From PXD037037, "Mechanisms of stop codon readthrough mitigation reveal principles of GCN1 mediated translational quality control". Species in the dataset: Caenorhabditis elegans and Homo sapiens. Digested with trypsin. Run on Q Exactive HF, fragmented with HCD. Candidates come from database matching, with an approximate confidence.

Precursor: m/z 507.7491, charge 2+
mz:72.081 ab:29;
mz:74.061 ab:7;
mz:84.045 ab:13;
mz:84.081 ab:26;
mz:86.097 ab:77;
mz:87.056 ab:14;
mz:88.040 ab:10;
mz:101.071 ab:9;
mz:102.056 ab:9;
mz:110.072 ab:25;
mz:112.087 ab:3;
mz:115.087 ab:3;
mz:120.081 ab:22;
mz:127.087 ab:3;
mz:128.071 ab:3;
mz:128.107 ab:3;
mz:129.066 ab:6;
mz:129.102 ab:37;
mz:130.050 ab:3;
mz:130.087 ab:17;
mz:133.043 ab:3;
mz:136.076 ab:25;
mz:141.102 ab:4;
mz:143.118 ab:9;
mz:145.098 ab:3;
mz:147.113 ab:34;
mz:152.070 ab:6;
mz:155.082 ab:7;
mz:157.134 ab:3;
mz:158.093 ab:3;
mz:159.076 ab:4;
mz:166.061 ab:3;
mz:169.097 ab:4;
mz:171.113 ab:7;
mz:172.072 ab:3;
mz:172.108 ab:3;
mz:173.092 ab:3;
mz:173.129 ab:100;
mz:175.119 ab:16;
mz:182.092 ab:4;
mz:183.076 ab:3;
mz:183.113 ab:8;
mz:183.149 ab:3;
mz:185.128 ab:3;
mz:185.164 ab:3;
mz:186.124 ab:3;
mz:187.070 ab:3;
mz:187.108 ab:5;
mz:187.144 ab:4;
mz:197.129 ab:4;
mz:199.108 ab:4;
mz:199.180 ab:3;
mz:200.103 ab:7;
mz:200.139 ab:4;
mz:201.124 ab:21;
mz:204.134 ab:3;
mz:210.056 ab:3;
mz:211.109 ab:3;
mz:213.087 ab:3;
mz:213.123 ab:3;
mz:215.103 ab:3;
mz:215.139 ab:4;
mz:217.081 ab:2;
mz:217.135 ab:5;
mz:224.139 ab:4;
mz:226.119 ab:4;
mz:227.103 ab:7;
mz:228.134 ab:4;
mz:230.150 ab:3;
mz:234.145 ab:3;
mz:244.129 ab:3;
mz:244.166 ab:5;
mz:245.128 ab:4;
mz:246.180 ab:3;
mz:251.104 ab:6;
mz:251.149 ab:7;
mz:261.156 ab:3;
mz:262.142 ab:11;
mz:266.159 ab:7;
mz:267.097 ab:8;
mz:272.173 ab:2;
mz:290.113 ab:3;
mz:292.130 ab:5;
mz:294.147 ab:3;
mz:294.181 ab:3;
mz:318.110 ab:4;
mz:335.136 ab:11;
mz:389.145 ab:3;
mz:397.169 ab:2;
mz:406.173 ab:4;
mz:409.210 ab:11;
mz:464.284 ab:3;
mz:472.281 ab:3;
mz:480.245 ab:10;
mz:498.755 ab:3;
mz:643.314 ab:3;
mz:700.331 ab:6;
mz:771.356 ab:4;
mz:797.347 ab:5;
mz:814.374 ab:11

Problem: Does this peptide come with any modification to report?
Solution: No, there is none to report.

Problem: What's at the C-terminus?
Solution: It is lysine (K).

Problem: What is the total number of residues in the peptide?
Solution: Length: 9 residues.

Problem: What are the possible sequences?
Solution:
1) SLNGYAFDK (very high)

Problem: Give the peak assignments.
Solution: {"84.081": "imm(K-17)", "86.097": "imm(L/I)", "87.056": "imm(N)", "88.040": "imm(D)", "120.081": "imm(F)", "129.102": "y1-18", "130.087": "y1-17", "136.076": "imm(Y)", "147.113": "y1", "172.072": "int. NG", "173.129": "a2", "183.113": "b2-18", "200.139": "int. LN-28", "201.124": "b2", "228.134": "int. LN", "244.129": "y2-18", "262.142": "y2", "292.130": "int. GYA", "335.136": "int. NGY", "406.173": "int. NGYA", "409.210": "y3", "480.245": "y4", "643.314": "y5", "700.331": "y6", "797.347": "y7-17", "814.374": "y7"}

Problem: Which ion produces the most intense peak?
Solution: m/z 173.129, ion a2, the first 2 residues (SL), charge 1+, minus CO.

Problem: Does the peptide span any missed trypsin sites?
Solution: No, none.